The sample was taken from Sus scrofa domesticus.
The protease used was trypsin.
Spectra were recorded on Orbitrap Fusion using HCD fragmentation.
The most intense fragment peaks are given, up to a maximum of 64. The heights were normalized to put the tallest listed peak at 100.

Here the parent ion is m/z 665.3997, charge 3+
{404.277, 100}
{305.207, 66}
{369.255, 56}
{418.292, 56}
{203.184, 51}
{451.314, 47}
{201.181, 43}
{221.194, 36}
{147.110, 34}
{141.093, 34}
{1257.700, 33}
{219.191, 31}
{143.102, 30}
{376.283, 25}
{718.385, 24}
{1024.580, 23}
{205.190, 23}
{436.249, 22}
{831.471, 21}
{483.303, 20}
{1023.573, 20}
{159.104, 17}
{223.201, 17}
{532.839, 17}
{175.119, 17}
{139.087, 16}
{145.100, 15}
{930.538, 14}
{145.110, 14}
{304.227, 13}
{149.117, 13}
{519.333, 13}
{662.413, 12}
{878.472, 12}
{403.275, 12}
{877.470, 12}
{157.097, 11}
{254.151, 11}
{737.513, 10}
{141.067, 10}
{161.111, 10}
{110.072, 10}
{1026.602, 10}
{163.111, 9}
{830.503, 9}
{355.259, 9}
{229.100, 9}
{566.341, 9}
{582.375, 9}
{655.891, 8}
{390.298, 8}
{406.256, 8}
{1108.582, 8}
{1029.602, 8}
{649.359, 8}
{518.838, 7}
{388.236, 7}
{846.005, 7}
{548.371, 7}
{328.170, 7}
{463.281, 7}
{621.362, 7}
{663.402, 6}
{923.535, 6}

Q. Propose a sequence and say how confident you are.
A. (+304.21)-K(+304.21)PMVVLGSSALQR
Estimated probability: 0.99

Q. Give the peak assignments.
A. 369.255 b1^2; 1257.700 y12; 718.385 y7; 831.471 y8; 483.303 b3^2; 532.839 b4^2; 175.119 y1; 930.538 y9; 737.513 b1; 582.375 b5^2; 1029.602 y10

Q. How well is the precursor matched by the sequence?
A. From the calculated m/z, 665.4062, an error of -9.8 ppm follows.

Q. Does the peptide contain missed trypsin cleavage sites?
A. No.

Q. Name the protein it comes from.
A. NADH-ubiquinone oxidoreductase 75 kDa subunit, mitochondrial (NDUFS1, A0A8D1AAL8), residues 493 to 505 (other genes whose proteins hold it: 2).